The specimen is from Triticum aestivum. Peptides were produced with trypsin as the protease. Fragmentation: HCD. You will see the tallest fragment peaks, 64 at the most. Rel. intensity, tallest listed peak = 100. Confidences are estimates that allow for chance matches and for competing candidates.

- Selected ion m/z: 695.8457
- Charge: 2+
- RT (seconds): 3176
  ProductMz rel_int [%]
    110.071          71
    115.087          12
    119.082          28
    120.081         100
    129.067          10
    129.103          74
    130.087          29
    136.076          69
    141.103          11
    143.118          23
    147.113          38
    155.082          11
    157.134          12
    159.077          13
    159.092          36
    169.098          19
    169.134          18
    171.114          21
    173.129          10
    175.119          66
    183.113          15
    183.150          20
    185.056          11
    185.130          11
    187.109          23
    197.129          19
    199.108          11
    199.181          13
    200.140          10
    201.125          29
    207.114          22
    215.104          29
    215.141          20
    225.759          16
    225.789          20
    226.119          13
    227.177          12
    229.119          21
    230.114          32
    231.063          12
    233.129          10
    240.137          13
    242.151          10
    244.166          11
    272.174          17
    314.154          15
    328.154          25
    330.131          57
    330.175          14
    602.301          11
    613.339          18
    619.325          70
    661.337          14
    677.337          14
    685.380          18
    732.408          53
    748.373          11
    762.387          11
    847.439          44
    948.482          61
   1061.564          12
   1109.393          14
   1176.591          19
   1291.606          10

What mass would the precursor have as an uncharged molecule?
Neutral mass: 1389.677 Da; formula: (m/z − 1.00728) × 2.

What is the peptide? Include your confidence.
VDDLTDLPFAER
Certainty: very strong
Next best: none

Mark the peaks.
* 175.119 = y1
* 619.325 = y5
* 732.408 = y6
* 847.439 = y7
* 948.482 = y8
* 1061.564 = y9
* 1176.591 = y10
* 1291.606 = y11
* 215.104 = b2
* 330.131 = b3
* 602.301 = y5-17
* 187.109 = a2
* 120.081 = imm F

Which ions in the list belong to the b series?
b2 and b3.

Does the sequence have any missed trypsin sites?
It has none.

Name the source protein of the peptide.
ACT domain-containing protein (CFC21_083607, A0A9R1I8Z8), residues 414 to 425 (other genes whose proteins hold it: 2).

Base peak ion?
The ion imm F accounts for m/z 120.081: the immonium ion of phenylalanine.